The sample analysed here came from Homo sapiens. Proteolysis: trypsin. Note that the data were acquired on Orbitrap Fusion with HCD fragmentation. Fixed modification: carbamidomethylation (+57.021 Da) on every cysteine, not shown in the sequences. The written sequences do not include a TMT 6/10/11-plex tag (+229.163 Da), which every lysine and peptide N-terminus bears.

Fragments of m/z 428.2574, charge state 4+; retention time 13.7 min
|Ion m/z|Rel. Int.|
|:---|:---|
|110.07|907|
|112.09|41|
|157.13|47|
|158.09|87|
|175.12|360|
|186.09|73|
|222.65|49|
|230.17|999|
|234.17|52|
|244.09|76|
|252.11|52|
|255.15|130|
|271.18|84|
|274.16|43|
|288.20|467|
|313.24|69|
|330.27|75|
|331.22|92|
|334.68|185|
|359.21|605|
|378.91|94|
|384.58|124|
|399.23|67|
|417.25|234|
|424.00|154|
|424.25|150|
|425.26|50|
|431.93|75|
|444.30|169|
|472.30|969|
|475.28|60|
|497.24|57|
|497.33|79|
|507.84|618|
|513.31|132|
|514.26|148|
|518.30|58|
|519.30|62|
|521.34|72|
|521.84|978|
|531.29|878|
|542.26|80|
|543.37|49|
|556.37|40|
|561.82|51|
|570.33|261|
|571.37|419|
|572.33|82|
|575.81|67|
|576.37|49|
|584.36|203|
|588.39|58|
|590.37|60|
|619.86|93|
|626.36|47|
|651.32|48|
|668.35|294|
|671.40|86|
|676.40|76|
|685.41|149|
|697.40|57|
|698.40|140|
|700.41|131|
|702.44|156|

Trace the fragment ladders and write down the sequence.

Precursor at m/z 428.2574 and 4+, hence neutral mass 1709.000 Da.

y ladder (C-terminus first), start = water + proton (19.018):
y1 175.12: +156.10 = R
y2 288.20: +113.08 = L/I
y3 417.25: +129.05 = E
y4 531.29: +114.04 = N
y5 668.35: +137.06 = H
MH+ - last y ion: 1041.66 = an unassigned stretch

The b series is read from the N-terminus and starts from a proton (1.007):
b1 359.21: +358.20 = E with the terminal +229.16
b2 472.30: +113.09 = L/I
b3 571.37: +99.07 = V
b4 685.41: +114.04 = N

From b 685.41, y 668.35 and the neutral mass: 357.26 = K(+229.16)

The match is EIVNKHNELR (calculated mass 1708.999 Da). The ladders do not distinguish L from I.

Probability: 0.99
Interpreted peaks: y1+ at 175.12, y2+ at 288.20, y3+ at 417.25, y4+ at 531.29, y5+ at 668.35, y5++ at 334.68, y6++ at 513.31, y7++ at 570.33, y8++ at 619.86, y9++ at 676.40, b1+ at 359.21, b2+ at 472.30, b3+ at 571.37, b4+ at 685.41, b5++ at 521.84, b6++ at 590.37, b7+++ at 431.93, y1-NH3+ at 158.09, y2-NH3+ at 271.18, y3-H2O+ at 399.23, y4-NH3+ at 514.26, y5-NH3+ at 651.32, y7-NH3++ at 561.82, a1+ at 331.22, a2+ at 444.30, a3+ at 543.37, precursor-NH3++++ at 424.00, internal NE at 244.09, internal HN at 252.11, imm. H at 110.07, imm. R-NH3 at 112.09, whole tag at 230.17, precursor-NH3++++ isotope at 424.25